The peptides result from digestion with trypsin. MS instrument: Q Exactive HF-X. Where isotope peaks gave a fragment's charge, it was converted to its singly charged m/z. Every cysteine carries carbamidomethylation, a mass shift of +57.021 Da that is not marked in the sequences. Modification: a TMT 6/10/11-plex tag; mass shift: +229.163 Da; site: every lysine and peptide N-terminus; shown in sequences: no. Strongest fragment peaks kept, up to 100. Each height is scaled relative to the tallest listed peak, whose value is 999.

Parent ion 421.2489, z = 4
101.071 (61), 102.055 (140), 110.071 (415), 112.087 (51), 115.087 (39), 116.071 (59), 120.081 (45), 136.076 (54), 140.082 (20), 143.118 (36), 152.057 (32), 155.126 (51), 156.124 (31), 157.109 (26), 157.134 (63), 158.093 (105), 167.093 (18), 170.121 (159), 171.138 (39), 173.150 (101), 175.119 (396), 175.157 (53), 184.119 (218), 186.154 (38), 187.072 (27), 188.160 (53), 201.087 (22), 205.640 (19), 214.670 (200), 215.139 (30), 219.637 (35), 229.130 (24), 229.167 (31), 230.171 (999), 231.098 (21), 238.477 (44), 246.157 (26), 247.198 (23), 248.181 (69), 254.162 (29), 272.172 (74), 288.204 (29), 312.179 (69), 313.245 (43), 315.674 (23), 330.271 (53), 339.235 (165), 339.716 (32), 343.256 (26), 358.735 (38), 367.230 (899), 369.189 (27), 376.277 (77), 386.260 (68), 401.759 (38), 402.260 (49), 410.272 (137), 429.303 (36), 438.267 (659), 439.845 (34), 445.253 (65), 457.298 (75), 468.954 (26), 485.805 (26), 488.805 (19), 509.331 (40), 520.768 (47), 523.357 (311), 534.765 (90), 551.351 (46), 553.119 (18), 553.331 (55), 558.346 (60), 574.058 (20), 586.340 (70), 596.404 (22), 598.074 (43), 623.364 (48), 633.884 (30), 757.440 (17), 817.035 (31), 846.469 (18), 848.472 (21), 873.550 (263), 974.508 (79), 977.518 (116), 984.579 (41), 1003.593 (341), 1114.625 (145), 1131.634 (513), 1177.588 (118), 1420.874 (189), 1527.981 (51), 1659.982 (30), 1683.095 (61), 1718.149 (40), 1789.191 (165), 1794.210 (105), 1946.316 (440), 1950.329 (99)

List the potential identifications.
HAIEEAKAQAR
Est. probability: 99%

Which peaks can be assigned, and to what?
Imm-Q at 101.071, Imm-E at 102.055, Imm-H at 110.071, Imm-R-NH3 at 112.087, y1-H2O at 157.109, y1-NH3 at 158.093, y1 at 175.119, b1²⁺ at 184.119, internal EA at 201.087, b2²⁺ at 219.637, y2-NH3 at 229.130, whole tag at 230.171, y2 at 246.157, a1 at 339.235, b1 at 367.230, y5²⁺ at 401.759, a2 at 410.272, internal AK at 429.303, b2 at 438.267, y4 at 445.253, a3 at 523.357, b3 at 551.351, internal EAK at 558.346, y6 at 873.550, y7-H2O at 984.579, y8 at 1131.634